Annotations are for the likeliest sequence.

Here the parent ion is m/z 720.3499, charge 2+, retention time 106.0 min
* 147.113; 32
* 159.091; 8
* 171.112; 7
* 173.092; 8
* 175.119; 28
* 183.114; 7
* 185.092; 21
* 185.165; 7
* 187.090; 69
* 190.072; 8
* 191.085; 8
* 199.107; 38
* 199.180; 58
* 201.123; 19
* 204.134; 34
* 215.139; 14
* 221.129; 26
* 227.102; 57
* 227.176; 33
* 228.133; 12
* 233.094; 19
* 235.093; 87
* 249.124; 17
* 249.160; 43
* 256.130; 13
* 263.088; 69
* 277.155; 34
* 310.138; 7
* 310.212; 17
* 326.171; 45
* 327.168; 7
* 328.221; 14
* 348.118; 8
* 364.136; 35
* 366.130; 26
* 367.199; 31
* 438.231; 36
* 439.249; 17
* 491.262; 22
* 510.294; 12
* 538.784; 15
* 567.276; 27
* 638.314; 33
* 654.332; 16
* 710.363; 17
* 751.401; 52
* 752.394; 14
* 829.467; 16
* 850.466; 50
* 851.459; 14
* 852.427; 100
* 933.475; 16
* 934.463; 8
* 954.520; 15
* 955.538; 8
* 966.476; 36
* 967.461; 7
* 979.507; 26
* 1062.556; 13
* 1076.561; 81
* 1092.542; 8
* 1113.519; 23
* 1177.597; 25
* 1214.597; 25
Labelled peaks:
y1 +K: 147.113
y2 +G: 204.134
y3 +Y: 367.199
y4 +A: 438.231
y5 +E: 567.276
y6 +A: 638.314
y7 +L: 751.401
y8 +V: 850.466
y9 +E: 979.507
y10 +P: 1076.561
y10++: 538.784
b2 +MM: 263.088
b3 +T: 364.136
a2: 235.093
int. PEV: 326.171
int. PEVLA: 510.294
Putative IDs:
1. MMTPEVLAEAYGK - 99%
Modifications: none | Monoisotopic mass: 1438.6836 Da | Precursor mass error: +1.1 ppm | Backbone bonds with an ion: 11 of 12 | Observed mass: 1438.685 Da | Order not fixed by the main ion series: none

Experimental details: Organism of origin: Homo sapiens. The study asks how loss of the E3 ubiquitin ligase TRAF7, mutated in meningioma, rewires the proteome of primary meningeal cells. These shotgun proteome runs likely compare TRAF7 knockdown (shTRAF7) with GFP control knockdown (shGFP), in triplicate. Sample details: material: primary meningeal cells; extract: tryptic digest, total proteome. The digesting enzyme was trypsin. Source instrument: Q Exactive HF.